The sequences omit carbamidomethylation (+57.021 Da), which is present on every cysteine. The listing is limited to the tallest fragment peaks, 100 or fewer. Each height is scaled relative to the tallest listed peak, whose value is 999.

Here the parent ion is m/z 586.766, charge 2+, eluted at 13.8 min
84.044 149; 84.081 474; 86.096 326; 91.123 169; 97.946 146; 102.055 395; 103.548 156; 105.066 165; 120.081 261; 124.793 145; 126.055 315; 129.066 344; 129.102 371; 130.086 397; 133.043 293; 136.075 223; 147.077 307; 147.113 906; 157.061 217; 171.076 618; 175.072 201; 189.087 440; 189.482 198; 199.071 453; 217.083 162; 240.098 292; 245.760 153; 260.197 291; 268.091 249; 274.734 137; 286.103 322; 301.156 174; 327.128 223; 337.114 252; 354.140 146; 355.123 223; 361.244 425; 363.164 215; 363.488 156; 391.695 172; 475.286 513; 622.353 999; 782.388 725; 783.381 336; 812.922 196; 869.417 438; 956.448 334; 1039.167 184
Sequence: ESSSCFNTIK, probability 99%
Calculated monoisotopic mass: 1171.5179 Da | Bonds covered: 8 of 9 | Precursor neutral mass: 1171.517 Da | Order not shown by the fragments: E1-S2
Ion assignments:
imm. E-18: 84.044
imm. K-17: 84.081
imm. L/I: 86.096
a1: 102.055
imm. F: 120.081
y1-18: 129.102
y1-17: 130.086
imm. C(cam): 133.043
int. SS-28: 147.077
y1: 147.113
int. SS-18: 157.061
int. SS: 175.072
a2: 189.087
b2-18: 199.071
b2: 217.083
y2: 260.197
b3-18: 286.103
y3: 361.244
int. FNT: 363.164
y6^2: 391.695
y4: 475.286
y5: 622.353
y6: 782.388
y7: 869.417
y8: 956.448

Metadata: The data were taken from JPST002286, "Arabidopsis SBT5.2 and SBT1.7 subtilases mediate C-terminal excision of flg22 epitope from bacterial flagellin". The digest was prepared with trypsin. These are HCD spectra acquired on Q Exactive.